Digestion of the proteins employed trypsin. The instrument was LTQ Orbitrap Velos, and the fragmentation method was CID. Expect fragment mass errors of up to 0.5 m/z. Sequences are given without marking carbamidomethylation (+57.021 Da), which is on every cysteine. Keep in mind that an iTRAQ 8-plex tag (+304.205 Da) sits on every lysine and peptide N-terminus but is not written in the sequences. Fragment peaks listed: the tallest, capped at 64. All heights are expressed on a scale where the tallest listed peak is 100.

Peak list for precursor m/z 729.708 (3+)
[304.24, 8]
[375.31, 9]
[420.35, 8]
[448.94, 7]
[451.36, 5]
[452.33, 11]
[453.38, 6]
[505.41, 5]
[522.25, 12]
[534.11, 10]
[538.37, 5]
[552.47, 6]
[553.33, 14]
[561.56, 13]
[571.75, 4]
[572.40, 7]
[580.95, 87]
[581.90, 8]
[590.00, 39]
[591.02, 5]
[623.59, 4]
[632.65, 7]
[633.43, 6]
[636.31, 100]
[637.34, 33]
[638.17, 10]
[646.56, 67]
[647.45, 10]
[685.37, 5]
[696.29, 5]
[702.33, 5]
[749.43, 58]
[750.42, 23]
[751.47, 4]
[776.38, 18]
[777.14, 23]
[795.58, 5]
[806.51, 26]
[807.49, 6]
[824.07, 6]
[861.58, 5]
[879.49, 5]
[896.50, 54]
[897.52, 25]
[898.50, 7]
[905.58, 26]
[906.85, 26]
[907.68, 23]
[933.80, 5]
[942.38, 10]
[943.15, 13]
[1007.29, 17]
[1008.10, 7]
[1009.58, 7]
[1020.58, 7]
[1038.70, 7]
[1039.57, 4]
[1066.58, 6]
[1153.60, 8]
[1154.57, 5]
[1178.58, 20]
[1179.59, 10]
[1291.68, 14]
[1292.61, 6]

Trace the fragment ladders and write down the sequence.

Precursor neutral mass is 2186.102 Da (m/z 729.708, charge state 3+).

y ions: C-terminus first, starting mass water plus a proton (19.018):
y2 304.24: +285.22 = a mass that would fit E + R, or V + W
y3 375.31: +71.07 = A
y4 522.25: +146.94 = maybe F, or M(+15.99)
y5 636.31: +114.06 = N
y6 749.43: +113.12 = L/I
y7 896.50: +147.07 = F
y8 1009.58: +113.08 = L/I
y9 1066.58: +57.00 = G
From the last y ion to the whole peptide (MH+): 1120.53 = a stretch of undetermined residues

Starting from a proton (1.007), the b series reads from the N-terminus:
b1 452.33: +451.32 = maybe F, or M(+15.99), after taking off the terminal +304.21
b2 553.33: +101.00 = T
b? 806.51: +253.18 = a mass that would fit P + R
b? 905.58: +99.07 = V
b? 1020.58: +115.00 = D
b? 1178.58: +158.00 = a mass that would fit A + S, or G + T
b? 1291.68: +113.10 = L/I

b 1020.58 plus y 1066.58 differs from the neutral mass plus two protons by 100.96 = T

What the steps support is [gap 451.32]T[gap 253.18]VDTGLFLN[gap 146.94]A[gap 285.22]; they leave the rest open. L = Leu or Ile.

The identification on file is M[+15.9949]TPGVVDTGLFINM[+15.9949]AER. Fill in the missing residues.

- [+304.2054]-M[+15.9949]: calculated 451.241, observed 451.32
- PGV: calculated 253.143, observed 253.18
- M[+15.9949]: calculated 147.035, observed 146.94
- ER: calculated 285.144, observed 285.22
Its calculated mass is 2186.102 Da, and the precursor gives 2186.102.

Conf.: very high, 99%
Matched peaks: y5 (636.31), b9-H2O++ (580.95), b10++ (646.56), y6 (749.43), y7 (896.50), b9++ (590.00), y5 isotope (637.34), b14++ (906.85), b6 (905.58), b5 (806.51), y7 isotope (897.52), y6 isotope (750.42), b9 (1178.58), b12++ (776.38), b16++ (1007.29), b10 (1291.68), b2 (553.33), b8++ (561.56), y4 (522.25), b1 (452.33), y9++ (534.11), b9 isotope (1179.59), b15++ (942.38), y3 (375.31), y2 (304.24), b7 (1020.58), y8 (1009.58), y7++ (448.94), b10 isotope (1292.61), b5 isotope (807.49), b8-H2O++ (552.47), y9 (1066.58), y8++ (505.41), y7-NH3 (879.49)